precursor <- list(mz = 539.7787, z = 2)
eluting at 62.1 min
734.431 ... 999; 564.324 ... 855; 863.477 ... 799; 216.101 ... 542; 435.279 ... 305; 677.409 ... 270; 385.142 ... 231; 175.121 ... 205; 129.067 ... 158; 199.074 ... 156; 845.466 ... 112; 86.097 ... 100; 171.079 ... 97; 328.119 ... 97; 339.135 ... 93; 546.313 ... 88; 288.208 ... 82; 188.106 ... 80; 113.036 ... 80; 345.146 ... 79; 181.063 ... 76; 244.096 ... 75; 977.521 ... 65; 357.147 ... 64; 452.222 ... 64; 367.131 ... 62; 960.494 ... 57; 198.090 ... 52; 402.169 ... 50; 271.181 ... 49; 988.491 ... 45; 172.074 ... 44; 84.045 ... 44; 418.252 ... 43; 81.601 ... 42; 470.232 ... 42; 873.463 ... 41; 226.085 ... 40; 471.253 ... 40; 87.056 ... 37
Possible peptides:
1. TNEGIEFLR | 0.99
Chemical formula: C47H75N13O16
Explained intensity: 85%
Bond coverage: 8 of 8
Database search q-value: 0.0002
Measured neutral mass: 1077.543 Da
Ions assigned:
734.431	y6
564.324	y4
863.477	y7
216.101	b2
435.279	y3
677.409	y5
385.142	b4-NH3
175.121	y1
199.074	b2-NH3
845.466	y7-H2O
86.097	imm. L/I
328.119	b3-NH3
546.313	y4-H2O
288.208	y2
188.106	a2
345.146	b3
244.096	int. NE
977.521	y8
960.494	y8-NH3
198.090	b2-H2O
402.169	b4
271.181	y2-NH3
84.045	imm. E-H2O
418.252	y3-NH3
226.085	int. NE-H2O
87.056	imm. N

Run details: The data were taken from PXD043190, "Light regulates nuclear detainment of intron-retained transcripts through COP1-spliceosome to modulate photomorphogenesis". Source species: Arabidopsis thaliana. Recorded for this sample: genotype: DCS2 overexpression (YFP tag); treatment: immunoprecipitation bait DCS2 (YFP tag). The enzyme used for digestion was trypsin. Fragmentation: HCD; instrument: Orbitrap Fusion.